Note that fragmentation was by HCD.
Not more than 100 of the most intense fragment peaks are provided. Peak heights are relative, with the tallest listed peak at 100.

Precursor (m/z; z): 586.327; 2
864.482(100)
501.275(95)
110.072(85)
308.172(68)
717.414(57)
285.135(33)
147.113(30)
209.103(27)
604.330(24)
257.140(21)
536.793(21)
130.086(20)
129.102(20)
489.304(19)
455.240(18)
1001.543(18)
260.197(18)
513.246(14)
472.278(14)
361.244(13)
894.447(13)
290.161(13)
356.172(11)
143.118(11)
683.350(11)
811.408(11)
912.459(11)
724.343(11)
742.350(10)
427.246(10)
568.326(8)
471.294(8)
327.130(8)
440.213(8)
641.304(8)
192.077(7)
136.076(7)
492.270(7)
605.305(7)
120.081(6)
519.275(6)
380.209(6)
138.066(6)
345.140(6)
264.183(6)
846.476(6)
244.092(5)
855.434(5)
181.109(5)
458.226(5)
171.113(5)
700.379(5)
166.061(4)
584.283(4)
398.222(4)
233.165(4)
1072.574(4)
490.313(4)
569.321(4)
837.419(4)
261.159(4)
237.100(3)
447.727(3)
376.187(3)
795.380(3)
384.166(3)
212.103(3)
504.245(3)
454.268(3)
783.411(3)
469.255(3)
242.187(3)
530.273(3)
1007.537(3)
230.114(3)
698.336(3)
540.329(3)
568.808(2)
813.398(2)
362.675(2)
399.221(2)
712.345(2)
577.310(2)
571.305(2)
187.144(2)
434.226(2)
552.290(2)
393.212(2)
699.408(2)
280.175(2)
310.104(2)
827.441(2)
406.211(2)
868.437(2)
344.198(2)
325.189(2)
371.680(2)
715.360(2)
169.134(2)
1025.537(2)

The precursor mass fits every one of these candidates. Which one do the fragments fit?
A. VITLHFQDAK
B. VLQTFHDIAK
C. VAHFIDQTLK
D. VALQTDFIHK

C.

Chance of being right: 0.99
Fragment assignments:
* 110.072 = Imm-H
* 120.081 = Imm-F
* 129.102 = y1-H2O
* 130.086 = y1-NH3
* 143.118 = a2
* 147.113 = y1
* 171.113 = b2
* 181.109 = internal AH-CO
* 209.103 = internal AH
* 212.103 = internal QT-H2O
* 230.114 = internal QT
* 233.165 = internal FI-CO
* 242.187 = y2-H2O
* 244.092 = internal DQ
* 257.140 = internal HF-CO
* 260.197 = y2
* 261.159 = internal FI
* 280.175 = a3
* 285.135 = internal HF
* 290.161 = b3-H2O
* 308.172 = b3
* 327.130 = internal DQT-H2O
* 345.140 = internal DQT
* 356.172 = internal AHF
* 361.244 = y3
* 376.187 = internal FID
* 406.211 = b7^2
* 427.246 = a4
* 447.727 = b8-H2O^2
* 455.240 = b4
* 458.226 = internal IDQT
* 469.255 = internal AHFI
* 471.294 = y4-H2O
* 472.278 = y4-NH3
* 489.304 = y4
* 492.270 = y8-H2O^2
* 501.275 = y8^2
* 504.245 = internal FIDQ
* 513.246 = internal HFID
* 536.793 = y9^2
* 540.329 = a5
* 568.326 = b5
* 604.330 = y5
* 683.350 = b6
* 699.408 = y6-H2O
* 717.414 = y6
* 783.411 = a7
* 811.408 = b7
* 846.476 = y7-H2O
* 864.482 = y7
* 894.447 = b8-H2O
* 912.459 = b8
* 1001.543 = y8
* 1007.537 = b9-H2O
* 1025.537 = b9
* 1072.574 = y9